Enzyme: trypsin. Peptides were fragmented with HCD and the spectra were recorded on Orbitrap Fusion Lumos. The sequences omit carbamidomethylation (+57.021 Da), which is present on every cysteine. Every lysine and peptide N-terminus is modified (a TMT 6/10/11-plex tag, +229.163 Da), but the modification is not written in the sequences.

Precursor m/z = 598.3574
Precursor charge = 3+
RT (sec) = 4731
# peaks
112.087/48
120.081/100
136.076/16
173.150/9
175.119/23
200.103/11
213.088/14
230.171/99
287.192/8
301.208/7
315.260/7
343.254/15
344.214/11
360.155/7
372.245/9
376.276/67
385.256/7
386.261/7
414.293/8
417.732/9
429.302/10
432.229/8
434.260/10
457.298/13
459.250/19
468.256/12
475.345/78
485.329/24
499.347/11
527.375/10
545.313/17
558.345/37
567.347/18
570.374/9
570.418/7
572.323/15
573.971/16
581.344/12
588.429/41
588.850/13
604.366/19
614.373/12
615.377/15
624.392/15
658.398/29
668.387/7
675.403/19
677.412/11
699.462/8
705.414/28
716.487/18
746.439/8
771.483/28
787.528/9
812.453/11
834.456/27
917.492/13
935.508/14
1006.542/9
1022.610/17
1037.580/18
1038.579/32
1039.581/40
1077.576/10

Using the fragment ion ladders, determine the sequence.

From precursor m/z 598.3574 and charge 3+, the neutral mass comes to 1792.050 Da.

The y ladder begins at 19.018 (water plus a proton) and is read from the C-terminus:
y1 376.276: +357.258 = K(+229.16)
y2 475.345: +99.069 = V
y3 588.429: +113.084 = L/I
y4 716.487: +128.058 = Q
y5 787.528: +71.041 = A
From the last y ion up to MH+: 1005.53 = residues not identified by this step

b fragments, read from the N-terminus, starting with one proton (1.007):
b1 343.254: +342.247 = L/I with the terminal +229.16
b3 558.345: +215.091 = a gap that may be N + T, or Q + S (this step gives no order)
b4 705.414: +147.069 = F
b5 834.456: +129.042 = E
b6 935.508: +101.052 = T
b7 1006.542: +71.034 = A
b8 1077.576: +71.034 = A

Result: L[215.091]FETAAQLVK, incomplete where a mass is shown. Each L may be isoleucine.

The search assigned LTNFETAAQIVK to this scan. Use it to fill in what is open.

TN accounts for the 215.091 gap (calc. 215.091).
The peptide's calculated mass is 1792.050 Da.

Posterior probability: 99%
Peak labels:
120.081	imm F
230.171	whole tag
475.345	y(2)
376.276	y(1)
588.429	y(3)
558.345	b(3)
705.414	b(4)
834.456	b(5)
716.487	y(4)
343.254	b(1)
935.508	b(6)
917.492	b(6)-H2O
677.412	a(4)
1077.576	b(8)
787.528	y(5)
1006.542	b(7)
699.462	y(4)-NH3
570.418	y(3)-H2O
315.260	a(1)